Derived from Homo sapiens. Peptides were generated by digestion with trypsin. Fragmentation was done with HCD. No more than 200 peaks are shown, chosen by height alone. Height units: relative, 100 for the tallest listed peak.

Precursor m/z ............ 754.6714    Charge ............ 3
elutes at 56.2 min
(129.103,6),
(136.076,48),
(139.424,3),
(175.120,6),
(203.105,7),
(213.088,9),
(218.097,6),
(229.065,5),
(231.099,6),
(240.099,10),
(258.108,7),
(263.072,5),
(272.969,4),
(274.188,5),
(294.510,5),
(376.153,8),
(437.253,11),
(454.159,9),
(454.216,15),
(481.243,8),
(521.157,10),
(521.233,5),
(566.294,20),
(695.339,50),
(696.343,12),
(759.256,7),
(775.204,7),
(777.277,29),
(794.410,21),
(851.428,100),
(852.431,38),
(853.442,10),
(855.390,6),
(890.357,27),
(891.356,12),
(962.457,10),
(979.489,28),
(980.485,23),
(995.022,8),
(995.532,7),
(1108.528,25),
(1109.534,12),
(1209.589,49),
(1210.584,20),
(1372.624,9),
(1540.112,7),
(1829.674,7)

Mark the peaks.
- imm(Y), 136.076
- y1, 175.120
- int. TE-CO, 203.105
- int. TE-H2O, 213.088
- int. TE, 231.099
- int. EQ-H2O, 240.099
- int. EQ, 258.108
- b2, 263.072
- y2, 274.188
- y3, 437.253
- y8-H2O^2, 481.243
- b4, 521.157
- y4, 566.294
- y5, 695.339
- y5 iso1, 696.343
- b6-H2O, 759.256
- b6, 777.277
- y6, 794.410
- y7, 851.428
- y7 iso1, 852.431
- b7, 890.357
- b7 iso1, 891.356
- y8-NH3, 962.457
- y8, 979.489
- y8 iso1, 980.485
- y9, 1108.528
- y9 iso1, 1109.534
- y10, 1209.589
- y10 iso1, 1210.584

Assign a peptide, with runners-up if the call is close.
M(+15.99)DEEQQIYTEQGVEEYVR - 0.99

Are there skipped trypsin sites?
None.

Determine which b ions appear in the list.
b2, b4, b6 and b7.

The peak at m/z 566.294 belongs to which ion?
Identity of m/z 566.294: y4 - the last 4 residues (EYVR), charge 1+.

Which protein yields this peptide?
Cytosolic 5'-nucleotidase 1A (NT5C1A, Q9BXI3), residues 64 to 81.